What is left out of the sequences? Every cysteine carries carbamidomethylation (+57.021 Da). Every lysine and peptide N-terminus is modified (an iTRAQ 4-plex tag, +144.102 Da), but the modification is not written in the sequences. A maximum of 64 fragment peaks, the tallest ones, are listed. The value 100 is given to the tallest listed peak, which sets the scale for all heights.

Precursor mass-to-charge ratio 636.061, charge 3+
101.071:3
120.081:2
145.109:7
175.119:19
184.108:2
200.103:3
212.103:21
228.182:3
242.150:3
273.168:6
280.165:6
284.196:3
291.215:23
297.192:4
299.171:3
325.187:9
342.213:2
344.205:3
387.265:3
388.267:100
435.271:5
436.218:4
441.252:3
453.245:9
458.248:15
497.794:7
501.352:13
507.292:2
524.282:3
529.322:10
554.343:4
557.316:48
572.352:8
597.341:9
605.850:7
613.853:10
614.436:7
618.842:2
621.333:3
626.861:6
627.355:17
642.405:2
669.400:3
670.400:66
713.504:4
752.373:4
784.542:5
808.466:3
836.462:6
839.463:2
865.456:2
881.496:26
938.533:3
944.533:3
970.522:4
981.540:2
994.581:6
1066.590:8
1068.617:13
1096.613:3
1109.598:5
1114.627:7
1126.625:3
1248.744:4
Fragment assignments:
y1+ 291.215
y2+ 388.267
y3+ 501.352
y4+ 614.436
y5+ 713.504
y6+ 784.542
b2+ 344.205
b4+ 458.248
b5+ 557.316
b6+ 670.400
b8+ 881.496
b9+ 994.581
a5+ 529.322
a6+ 642.405
int PN-CO 184.108
int QA 200.103
int PN 212.103
int IQ 242.150
int AVL 284.196
int QAV 299.171
int LPN 325.187
int PNIQ 453.245
int PNIQA 524.282
immonium Q 101.071
tag ion 145.109
Best match: AQGGVLPNIQAVLLPK
Estimated confidence: secure, 99%
Also possible: -
Chemical formula: C82[13C]6H152N22[15N]2O22
Theoretical neutral mass: 1905.1655 Da
Bonds covered: 12 of 15
Cleavage: one end was not made by the enzyme

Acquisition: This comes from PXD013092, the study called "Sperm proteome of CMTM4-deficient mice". The sample material stems from Mus musculus. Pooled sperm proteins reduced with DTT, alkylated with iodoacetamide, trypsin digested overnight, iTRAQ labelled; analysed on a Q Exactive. The sample: material: sperm; itraq mix: Cmtm4 knockout and wild type. Digestion protease: trypsin. Instrument: Q Exactive.